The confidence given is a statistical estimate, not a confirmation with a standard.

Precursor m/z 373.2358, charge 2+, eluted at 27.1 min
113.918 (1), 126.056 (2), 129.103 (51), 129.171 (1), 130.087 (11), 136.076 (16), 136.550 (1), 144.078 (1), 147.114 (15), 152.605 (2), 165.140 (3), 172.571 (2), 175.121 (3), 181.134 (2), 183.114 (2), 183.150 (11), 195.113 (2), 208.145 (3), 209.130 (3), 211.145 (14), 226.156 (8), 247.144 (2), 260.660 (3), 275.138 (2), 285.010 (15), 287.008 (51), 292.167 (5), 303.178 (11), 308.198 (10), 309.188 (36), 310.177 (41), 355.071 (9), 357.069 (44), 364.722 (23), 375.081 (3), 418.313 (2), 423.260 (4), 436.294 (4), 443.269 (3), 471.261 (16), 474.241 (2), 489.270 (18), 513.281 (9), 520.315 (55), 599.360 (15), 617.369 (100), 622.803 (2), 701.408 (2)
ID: KPPIYK (0.99)
Elemental formula: C37H60N8O8
Precursor error: +4.9 ppm
Residues the ladder does not order: none
Identified fragments:
113.918 1 ?
126.056 2 ?
129.103 51 y1-H2O+
129.171 1 ?
130.087 11 y1-NH3+
136.076 16 Y immonium
136.550 1 ?
144.078 1 ?
147.114 15 y1+
152.605 2 ?
165.140 3 ?
172.571 2 ?
175.121 3 ?
181.134 2 ?
183.114 2 ?
183.150 11 internal PI-CO
195.113 2 internal PP
208.145 3 b2-H2O+
209.130 3 b2-NH3+
211.145 14 internal PI
226.156 8 b2+
247.144 2 ?
260.660 3 y4++
275.138 2 ?
285.010 15 ?
287.008 51 ?
292.167 5 y2-H2O+
303.178 11 ?
308.198 10 internal PPI
309.188 36 y5++
310.177 41 y2+
355.071 9 ?
357.069 44 ?
364.722 23 p-NH3++
375.081 3 ?
418.313 2 ?
423.260 4 y3+
436.294 4 b4+
443.269 3 ?
471.261 16 internal PPIY
474.241 2 ?
489.270 18 ?
513.281 9 ?
520.315 55 y4+
599.360 15 b5+
617.369 100 y5+
622.803 2 ?
701.408 2 ?

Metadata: Organism(s): Homo sapiens. The protein sample was treated with trypsin for digestion. The peptide ions were fragmented by HCD.